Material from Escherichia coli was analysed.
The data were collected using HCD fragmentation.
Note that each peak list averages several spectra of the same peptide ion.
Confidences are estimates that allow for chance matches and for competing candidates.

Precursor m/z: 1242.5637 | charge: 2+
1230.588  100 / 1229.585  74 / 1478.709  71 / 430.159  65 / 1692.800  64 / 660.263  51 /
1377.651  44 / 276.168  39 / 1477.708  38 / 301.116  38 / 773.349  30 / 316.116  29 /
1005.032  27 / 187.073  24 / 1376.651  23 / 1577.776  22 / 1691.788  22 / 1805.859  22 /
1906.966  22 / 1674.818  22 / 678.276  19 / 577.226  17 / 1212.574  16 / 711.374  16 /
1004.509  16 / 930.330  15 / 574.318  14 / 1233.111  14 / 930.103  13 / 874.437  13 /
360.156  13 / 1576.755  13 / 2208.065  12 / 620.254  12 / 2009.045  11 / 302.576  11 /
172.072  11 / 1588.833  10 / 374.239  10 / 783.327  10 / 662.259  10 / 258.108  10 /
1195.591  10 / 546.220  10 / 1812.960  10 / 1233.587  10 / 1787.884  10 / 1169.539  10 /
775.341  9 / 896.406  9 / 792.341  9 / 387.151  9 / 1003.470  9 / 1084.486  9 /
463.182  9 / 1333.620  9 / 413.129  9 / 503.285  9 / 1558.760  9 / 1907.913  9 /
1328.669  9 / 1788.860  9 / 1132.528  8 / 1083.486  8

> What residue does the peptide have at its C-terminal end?
It is lysine (K).

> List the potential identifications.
{"AGEEF(no2)TIDVTFPEEYHAENLK": 0.99}

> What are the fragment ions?
258.108,b3
316.116,int(GEE)
374.239,y3
387.151,b4
503.285,y4
574.318,y5
662.259,b6-H2O
711.374,y6
775.341,b7-H2O
874.437,y7
1003.470,y8
1132.528,y9
1169.539,b20++
1212.574,y10-NH3
1229.585,y10
1230.588,y10 isotope
1233.587,p-H2O++
1376.651,y11
1477.708,y12
1558.760,y13-H2O
1576.755,y13
1577.776,y13 isotope
1691.788,y14
1787.884,y15-NH3
1788.860,y15-NH3 isotope